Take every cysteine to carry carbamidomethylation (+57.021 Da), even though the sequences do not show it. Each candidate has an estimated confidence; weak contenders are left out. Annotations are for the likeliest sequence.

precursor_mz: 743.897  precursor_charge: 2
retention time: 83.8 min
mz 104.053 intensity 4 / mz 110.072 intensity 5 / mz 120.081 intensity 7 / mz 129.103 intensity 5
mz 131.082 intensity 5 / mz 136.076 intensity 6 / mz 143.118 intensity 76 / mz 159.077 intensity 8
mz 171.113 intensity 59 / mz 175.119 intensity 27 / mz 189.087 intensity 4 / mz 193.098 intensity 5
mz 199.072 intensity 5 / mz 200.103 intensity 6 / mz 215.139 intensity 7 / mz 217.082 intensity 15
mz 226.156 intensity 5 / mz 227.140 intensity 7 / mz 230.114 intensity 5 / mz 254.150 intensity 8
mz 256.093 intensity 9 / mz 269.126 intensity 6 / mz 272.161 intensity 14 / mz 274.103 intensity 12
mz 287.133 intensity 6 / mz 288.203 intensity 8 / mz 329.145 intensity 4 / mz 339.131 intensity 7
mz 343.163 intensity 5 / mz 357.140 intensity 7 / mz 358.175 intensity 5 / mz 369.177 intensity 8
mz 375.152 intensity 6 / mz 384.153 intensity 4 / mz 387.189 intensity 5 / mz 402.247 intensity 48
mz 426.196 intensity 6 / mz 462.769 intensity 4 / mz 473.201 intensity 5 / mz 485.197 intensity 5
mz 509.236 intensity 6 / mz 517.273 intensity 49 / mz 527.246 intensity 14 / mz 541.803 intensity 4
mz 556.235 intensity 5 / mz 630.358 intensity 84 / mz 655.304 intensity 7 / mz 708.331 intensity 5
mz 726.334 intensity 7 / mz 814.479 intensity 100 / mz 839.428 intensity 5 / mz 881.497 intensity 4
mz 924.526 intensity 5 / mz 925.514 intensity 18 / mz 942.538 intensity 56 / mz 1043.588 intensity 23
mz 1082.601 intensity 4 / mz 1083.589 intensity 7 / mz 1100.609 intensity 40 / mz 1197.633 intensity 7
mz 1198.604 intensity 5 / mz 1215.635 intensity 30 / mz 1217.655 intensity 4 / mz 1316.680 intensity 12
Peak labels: 175.119 = y1 +R, 288.203 = y2 +L, 402.247 = y3 +N, 517.273 = y4 +D, 630.358 = y5 +I, 814.479 = y7 +AI, 942.538 = y8 +Q, 1043.588 = y9 +T, 1100.609 = y10 +G, 1215.635 = y11 +D, 1316.680 = y12 +T, 171.113 = b2 +GL, 272.161 = b3 +T, 387.189 = b4 +D, 924.526 = y8-H2O, 925.514 = y8-NH3, 462.769 = y8-H2O++, 1082.601 = y10-H2O, 1083.589 = y10-NH3, 541.803 = y10-H2O++, 1197.633 = y11-H2O, 1198.604 = y11-NH3, 254.150 = b3-H2O, 369.177 = b4-H2O, 426.196 = b5-H2O, 527.246 = b6-H2O, 655.304 = b7-H2O, 839.428 = b9-H2O, 143.118 = a2, 131.082 = GT-CO internal, 159.077 = GT internal, 189.087 = TD-CO internal, 199.072 = TD-H2O internal, 200.103 = QA internal, 215.139 = LT internal, 217.082 = TD internal, 230.114 = TQ internal, 256.093 = TDG-H2O internal, 269.126 = GTQ-H2O internal, 274.103 = TDG internal, 287.133 = GTQ internal, 343.163 = IDN internal, 358.175 = GTQA internal, 375.152 = TDGT internal
Possible sequences:
- GLTDGTQAIIDNLR [confident, 99%]
Molecular formula: C62H107N19O23; Calculated mass: 1485.7787 Da; Share of listed intensity explained: 89%; Bonds covered: 11 of 13; Organism: Paracoccus denitrificans; Order not shown by the fragments: G1-L2, A8-I9

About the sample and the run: In terms of species, the sample is from Paracoccus denitrificans PD1222. Conditions of this sample: strain: PD1222; material: cells; time: mid-exponential phase; extract: SDS lysate, tryptic peptides (SP3). The digest was prepared with trypsin. Data acquired on Q Exactive.